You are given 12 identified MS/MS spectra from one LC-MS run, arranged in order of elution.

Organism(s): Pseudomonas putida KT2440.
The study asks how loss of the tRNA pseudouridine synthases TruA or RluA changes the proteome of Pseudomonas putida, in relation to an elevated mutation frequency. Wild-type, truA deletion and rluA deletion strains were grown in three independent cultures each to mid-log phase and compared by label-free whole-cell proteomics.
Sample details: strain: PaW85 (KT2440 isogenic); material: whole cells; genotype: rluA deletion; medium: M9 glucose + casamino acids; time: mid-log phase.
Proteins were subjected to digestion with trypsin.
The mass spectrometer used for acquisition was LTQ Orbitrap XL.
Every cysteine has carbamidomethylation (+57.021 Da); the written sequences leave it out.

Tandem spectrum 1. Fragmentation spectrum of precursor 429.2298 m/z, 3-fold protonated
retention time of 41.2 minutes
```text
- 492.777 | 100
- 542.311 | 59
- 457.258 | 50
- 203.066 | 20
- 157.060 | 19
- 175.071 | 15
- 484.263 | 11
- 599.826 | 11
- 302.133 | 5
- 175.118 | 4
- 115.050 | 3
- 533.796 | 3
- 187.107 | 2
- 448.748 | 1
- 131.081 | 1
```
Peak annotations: 175.118 = y1+; 457.258 = y8++; 492.777 = y9++; 542.311 = y10++; 599.826 = y11++; 203.066 = b2+; 302.133 = b3+; 448.748 = y8-NH3++; 484.263 = y9-NH3++; 533.796 = y10-NH3++; 175.071 = a2+; 115.050 = int GG
Top hit: SDVAGGGKRPWR
How sure: good
Alternative assignments: none in contention

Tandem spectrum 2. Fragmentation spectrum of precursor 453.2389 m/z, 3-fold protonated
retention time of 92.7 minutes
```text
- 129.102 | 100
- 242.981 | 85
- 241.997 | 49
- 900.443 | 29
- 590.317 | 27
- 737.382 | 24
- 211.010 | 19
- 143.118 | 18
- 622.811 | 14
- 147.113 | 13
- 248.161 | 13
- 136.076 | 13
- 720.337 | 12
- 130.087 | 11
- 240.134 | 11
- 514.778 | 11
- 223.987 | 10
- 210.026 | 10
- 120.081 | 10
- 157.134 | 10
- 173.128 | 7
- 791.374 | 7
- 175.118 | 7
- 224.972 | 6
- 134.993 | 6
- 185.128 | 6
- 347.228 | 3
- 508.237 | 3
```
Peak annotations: 147.113 = y1+; 248.161 = y2+; 347.228 = y3+; 590.317 = y6+; 737.382 = y7+; 900.443 = y8+; 514.778 = y9++; 622.811 = y11++; 129.102 = y1-H2O+; 130.087 = y1-NH3+; 173.128 = a2+; 508.237 = int SEKY; 120.081 = F immonium; 136.076 = Y immonium
Top hit: LSEKYFGADVTK
How sure: firm
Alternative assignments: none in contention

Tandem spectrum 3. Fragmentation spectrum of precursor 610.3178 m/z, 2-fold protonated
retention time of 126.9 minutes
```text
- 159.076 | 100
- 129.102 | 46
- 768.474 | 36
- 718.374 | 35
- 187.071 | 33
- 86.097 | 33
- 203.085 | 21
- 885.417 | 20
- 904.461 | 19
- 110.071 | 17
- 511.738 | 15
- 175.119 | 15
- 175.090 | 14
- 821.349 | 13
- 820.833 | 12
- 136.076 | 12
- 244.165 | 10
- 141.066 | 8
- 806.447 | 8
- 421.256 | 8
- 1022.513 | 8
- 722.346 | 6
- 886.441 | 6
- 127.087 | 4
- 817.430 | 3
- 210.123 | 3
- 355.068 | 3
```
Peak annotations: 175.119 = y1+; 718.374 = y7+; 817.430 = y8+; 904.461 = y9+; 203.085 = b2+; 886.441 = y9-H2O+; 175.090 = a2+; 86.097 = L/I immonium
Top hit: AMLSVGVQMAGR
How sure: good
Alternative assignments: none in contention

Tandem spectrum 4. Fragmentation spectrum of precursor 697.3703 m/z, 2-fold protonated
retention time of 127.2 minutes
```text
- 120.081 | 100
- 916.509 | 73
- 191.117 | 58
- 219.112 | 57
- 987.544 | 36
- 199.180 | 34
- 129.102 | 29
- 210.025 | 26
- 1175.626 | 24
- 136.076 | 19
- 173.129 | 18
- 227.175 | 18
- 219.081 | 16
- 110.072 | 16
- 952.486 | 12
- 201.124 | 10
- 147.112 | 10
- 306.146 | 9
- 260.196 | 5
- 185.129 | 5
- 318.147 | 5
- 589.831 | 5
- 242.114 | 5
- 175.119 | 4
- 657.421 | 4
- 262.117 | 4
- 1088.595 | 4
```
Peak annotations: 147.112 = y1+; 260.196 = y2+; 657.421 = y6+; 916.509 = y9+; 987.544 = y10+; 1088.595 = y11+; 1175.626 = y12+; 219.112 = b2+; 306.146 = b3+; 129.102 = y1-H2O+; 191.117 = a2+; 120.081 = F immonium
Top hit: FASTAGSDVAQVLK
How sure: firm
Alternative assignments: none in contention

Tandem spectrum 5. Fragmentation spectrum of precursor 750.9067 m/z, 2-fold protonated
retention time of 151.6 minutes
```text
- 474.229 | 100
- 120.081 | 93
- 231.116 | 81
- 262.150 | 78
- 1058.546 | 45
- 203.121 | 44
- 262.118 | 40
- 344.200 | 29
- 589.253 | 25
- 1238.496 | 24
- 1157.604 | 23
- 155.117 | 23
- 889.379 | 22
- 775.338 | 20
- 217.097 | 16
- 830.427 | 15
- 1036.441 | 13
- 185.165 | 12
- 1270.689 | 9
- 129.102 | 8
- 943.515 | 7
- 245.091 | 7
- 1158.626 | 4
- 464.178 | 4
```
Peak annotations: 830.427 = y8+; 943.515 = y9+; 1058.546 = y10+; 1157.604 = y11+; 1270.689 = y12+; 231.116 = b2+; 344.200 = b3+; 129.102 = y1-H2O+; 203.121 = a2+
Top hit: VMLVDLNAQAVEAK
How sure: good
Alternative assignments: none in contention
Likely co-fragmented peptide: FNSDFNWDPDSR (2+), giving 262.118 = b2+; 262.150 = y2+; 464.178 = b4+; 474.229 = y4+; 589.253 = y5+; 775.338 = y6+; 889.379 = y7+; 1036.441 = y8+; 1238.496 = y10+

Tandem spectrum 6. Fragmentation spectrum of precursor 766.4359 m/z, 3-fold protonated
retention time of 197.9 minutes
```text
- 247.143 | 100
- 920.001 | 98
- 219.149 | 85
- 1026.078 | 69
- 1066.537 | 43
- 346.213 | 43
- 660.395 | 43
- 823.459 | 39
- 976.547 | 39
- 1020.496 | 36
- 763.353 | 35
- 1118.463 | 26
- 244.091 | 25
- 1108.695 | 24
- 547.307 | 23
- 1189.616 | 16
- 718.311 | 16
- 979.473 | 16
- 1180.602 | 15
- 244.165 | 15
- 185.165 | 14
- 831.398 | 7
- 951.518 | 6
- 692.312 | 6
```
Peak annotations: 244.165 = y2+; 979.473 = y9+; 1189.616 = y11+; 920.001 = y17++; 976.547 = y18++; 1026.078 = y19++; 247.143 = b2+; 346.213 = b3+; 1108.695 = b10+; 219.149 = a2+
Top hit: FVVLPTRVPVPLSTEMLSSPK
How sure: good
Alternative assignments: none in contention

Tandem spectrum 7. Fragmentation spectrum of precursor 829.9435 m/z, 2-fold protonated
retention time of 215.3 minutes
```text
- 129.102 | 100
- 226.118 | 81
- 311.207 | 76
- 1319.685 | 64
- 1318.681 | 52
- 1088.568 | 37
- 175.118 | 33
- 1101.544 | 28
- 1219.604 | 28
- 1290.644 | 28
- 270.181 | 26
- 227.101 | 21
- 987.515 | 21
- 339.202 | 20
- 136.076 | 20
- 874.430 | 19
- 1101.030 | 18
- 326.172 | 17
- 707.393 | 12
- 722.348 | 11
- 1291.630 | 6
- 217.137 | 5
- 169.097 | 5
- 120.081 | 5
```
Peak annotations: 175.118 = y1+; 874.430 = y8+; 987.515 = y9+; 1088.568 = y10+; 1219.604 = y11+; 1290.644 = y12+; 270.181 = b3+; 129.102 = a2+
Top hit: GVIVAMTLEEAEAAVR
How sure: good
Alternative assignments: none in contention

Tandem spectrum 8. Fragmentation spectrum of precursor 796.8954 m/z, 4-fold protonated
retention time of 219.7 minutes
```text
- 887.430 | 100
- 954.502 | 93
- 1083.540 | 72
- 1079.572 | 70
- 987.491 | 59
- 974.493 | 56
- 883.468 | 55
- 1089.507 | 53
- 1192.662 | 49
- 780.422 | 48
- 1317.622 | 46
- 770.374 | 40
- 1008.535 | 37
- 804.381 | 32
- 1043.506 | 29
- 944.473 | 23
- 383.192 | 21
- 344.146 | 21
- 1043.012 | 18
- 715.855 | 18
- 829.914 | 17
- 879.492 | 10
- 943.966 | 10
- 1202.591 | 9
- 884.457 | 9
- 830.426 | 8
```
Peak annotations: 804.381 = y7+; 974.493 = y9+; 1089.507 = y10+; 1202.591 = y11+; 1317.622 = y12+; 715.855 = y13++; 829.914 = y15++; 887.430 = y16++; 943.966 = y17++; 987.491 = y18++; 770.374 = b7+; 883.468 = b8+; 954.502 = b9+; 1083.540 = b10+; 1043.012 = y19-NH3++; 344.146 = int IDD; 1043.506 = y19-NH3++ M+1
Top hit: GVVNREDLAEQSIDDLLDIDGIDEERAGK
How sure: firm
Alternative assignments: none in contention
Likely co-fragmented peptide: EASILAEVSGTIAFGK (2+), giving 780.422 = y8+; 879.492 = y9+; 1008.535 = y10+; 1079.572 = y11+

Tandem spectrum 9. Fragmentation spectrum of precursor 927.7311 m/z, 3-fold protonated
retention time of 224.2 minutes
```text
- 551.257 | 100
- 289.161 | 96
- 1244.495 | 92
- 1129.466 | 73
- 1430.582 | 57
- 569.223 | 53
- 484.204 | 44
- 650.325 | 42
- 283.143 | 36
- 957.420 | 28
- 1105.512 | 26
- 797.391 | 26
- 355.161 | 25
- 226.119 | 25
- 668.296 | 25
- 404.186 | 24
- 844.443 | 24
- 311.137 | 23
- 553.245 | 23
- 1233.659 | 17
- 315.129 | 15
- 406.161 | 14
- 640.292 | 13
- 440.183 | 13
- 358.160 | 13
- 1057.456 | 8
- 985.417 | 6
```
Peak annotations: 289.161 = y2+; 404.186 = y3+; 551.257 = y4+; 650.325 = y5+; 797.391 = y6+; 957.420 = y7+; 1129.466 = y9+; 1244.495 = y10+; 1430.582 = y11+; 1057.456 = y17++; 311.137 = b2+; 440.183 = b3+; 569.223 = b4+; 668.296 = b5+; 283.143 = a2+; 640.292 = a5+; 226.119 = int PQ; 355.161 = int PQE; 358.160 = int EEV; 406.161 = int FEE; 484.204 = int PQEE
Top hit: YFEEVPQEESLWDGDCFVFDNR
How sure: firm
Alternative assignments: none in contention

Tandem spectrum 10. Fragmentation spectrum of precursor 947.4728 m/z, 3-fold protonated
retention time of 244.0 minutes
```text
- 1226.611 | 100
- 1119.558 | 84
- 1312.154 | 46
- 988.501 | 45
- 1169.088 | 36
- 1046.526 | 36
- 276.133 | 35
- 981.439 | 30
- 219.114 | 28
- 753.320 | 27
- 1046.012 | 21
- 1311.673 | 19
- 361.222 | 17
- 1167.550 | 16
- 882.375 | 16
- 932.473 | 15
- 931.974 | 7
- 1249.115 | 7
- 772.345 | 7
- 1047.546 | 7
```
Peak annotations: 931.974 = y16++; 988.501 = y17++; 1046.012 = y18++; 1119.558 = y19++; 1169.088 = y20++; 1226.611 = y21++; 1311.673 = y23++; 219.114 = b2+; 276.133 = b3+; 932.473 = y16++ M+1
Top hit: FAGIDVFDIEVESESPQAFIDTVRR
How sure: good
Alternative assignments: none in contention

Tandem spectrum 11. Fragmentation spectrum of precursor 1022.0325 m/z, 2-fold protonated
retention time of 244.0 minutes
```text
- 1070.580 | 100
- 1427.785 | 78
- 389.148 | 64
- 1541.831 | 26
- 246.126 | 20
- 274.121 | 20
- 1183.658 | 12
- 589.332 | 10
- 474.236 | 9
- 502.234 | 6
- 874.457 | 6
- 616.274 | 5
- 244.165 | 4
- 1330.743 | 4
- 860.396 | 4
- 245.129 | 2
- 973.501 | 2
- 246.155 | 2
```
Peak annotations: 246.155 = y2+; 589.332 = y5+; 874.457 = y8+; 1070.580 = y10+; 1183.658 = y11+; 1330.743 = y12+; 1427.785 = y13+; 1541.831 = y14+; 274.121 = b2+; 389.148 = b3+; 502.234 = b4+; 616.274 = b5+; 860.396 = b7+; 246.126 = a2+; 474.236 = a4+; 245.129 = int PF
Top hit: CLDINPFLPVGIDLTEAR
How sure: firm
Alternative assignments: none in contention

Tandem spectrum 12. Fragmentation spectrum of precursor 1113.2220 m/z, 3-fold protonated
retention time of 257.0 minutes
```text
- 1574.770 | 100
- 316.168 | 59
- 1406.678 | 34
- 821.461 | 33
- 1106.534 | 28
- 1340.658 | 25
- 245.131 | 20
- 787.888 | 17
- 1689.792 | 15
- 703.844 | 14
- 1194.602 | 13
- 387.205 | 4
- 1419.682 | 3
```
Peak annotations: 821.461 = y7+; 1194.602 = y11+; 1406.678 = y13+; 703.844 = y13++; 1574.770 = y15+; 787.888 = y15++; 1689.792 = y16+; 1340.658 = y25++; 1419.682 = y27++; 245.131 = b2+; 316.168 = b3+; 1106.534 = y10-NH3+
Top hit: MLALAGTPLGMNFAFLDPAPDACAAPLGEHLR
How sure: good
Alternative assignments: none in contention